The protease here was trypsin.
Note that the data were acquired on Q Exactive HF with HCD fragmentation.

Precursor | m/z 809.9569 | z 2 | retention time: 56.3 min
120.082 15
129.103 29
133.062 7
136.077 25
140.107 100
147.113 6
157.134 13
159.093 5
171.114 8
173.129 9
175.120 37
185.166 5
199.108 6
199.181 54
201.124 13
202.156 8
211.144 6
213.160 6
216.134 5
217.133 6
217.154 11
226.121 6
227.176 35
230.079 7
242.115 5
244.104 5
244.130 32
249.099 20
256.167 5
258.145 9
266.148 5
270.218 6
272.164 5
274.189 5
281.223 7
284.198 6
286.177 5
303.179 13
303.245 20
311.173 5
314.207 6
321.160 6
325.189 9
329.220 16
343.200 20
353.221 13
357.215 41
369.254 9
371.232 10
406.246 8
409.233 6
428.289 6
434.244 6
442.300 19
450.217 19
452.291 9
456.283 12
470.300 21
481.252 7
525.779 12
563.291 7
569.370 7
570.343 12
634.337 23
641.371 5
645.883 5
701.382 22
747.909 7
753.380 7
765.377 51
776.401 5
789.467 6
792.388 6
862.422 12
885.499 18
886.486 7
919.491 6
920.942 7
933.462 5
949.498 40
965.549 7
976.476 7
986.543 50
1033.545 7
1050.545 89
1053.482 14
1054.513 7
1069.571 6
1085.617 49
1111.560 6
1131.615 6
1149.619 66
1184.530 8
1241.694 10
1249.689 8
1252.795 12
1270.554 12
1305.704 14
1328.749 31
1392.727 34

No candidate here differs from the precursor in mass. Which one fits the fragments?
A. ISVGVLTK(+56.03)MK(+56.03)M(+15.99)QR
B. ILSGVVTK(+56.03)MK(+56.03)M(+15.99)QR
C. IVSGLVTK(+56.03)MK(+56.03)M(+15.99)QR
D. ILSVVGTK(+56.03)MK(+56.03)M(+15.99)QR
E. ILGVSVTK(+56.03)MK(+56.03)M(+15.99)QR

Option B.

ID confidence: strong, 90%
Matched peaks:
  175.12 y1
  303.18 y2
  450.22 y3
  634.34 y4
  765.38 y5
  949.50 y6
  1050.55 y7
  525.78 y7²⁺
  1149.62 y8
  1305.70 y10
  1392.73 y11
  227.18 b2
  314.21 b3
  371.23 b4
  470.30 b5
  569.37 b6
  701.38 y5-CH4SO
  885.50 y6-CH4SO
  986.54 y7-CH4SO
  1085.62 y8-CH4SO
  1131.62 y8-H2O
  1328.75 y11-CH4SO
  353.22 b4-H2O
  452.29 b5-H2O
  199.18 a2
  226.12 int(SGV-H2O)
  244.13 int(SGV)
  256.17 int(GVV)
  258.15 int(LSG)
  343.20 int(SGVV)
  357.22 int(LSGV)